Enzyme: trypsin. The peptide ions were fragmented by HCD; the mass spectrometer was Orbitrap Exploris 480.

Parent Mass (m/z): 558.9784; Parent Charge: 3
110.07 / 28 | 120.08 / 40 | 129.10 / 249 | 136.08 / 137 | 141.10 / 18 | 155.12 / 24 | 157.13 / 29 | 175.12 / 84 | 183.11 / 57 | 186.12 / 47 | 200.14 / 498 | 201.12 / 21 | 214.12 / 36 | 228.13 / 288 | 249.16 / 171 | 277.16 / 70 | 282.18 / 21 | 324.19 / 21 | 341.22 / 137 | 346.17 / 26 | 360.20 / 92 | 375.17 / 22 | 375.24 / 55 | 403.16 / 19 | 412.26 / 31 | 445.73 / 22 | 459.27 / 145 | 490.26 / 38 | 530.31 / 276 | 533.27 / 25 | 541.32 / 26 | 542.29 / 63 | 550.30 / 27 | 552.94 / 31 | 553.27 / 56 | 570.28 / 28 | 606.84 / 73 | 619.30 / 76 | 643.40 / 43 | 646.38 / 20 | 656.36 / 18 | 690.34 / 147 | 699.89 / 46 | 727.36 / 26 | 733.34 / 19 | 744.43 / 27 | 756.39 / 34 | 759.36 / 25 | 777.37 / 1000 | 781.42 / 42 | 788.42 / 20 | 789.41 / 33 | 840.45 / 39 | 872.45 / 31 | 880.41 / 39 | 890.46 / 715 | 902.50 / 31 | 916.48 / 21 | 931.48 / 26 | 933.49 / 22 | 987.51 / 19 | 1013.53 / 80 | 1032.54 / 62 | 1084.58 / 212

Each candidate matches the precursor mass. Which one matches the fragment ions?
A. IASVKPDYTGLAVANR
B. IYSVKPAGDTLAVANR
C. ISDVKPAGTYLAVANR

Candidate B: IYSVKPAGDTLAVANR. Matches (b and y ions) = 7 for A, 16 for B and 8 for C.

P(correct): 0.99
Ions assigned: y(1) = 175.12 | y(3) = 360.20 | y(4) = 459.27 | y(5) = 530.31 | y(6) = 643.40 | y(7) = 744.43 | y(9) = 916.48 | y(10) = 987.51 | y(11) = 1084.58 | y(12)^2 = 606.84 | y(13)^2 = 656.36 | y(14)^2 = 699.89 | y(15)^2 = 781.42 | b(2) = 277.16 | b(9) = 931.48 | b(10) = 1032.54 | b(3)-H2O = 346.17 | a(2) = 249.16 | int SVKP = 412.26 | Imm-Y = 136.08
Further peaks fit a co-eluting peptide: NLISAEDTVR/2 at m/z 559.30, with b(2) = 228.13 | b(3) = 341.22 | y(3) = 375.24 | y(4) = 490.26 | y(5) = 619.30 | y(6) = 690.34 | y(7) = 777.37 | y(8) = 890.46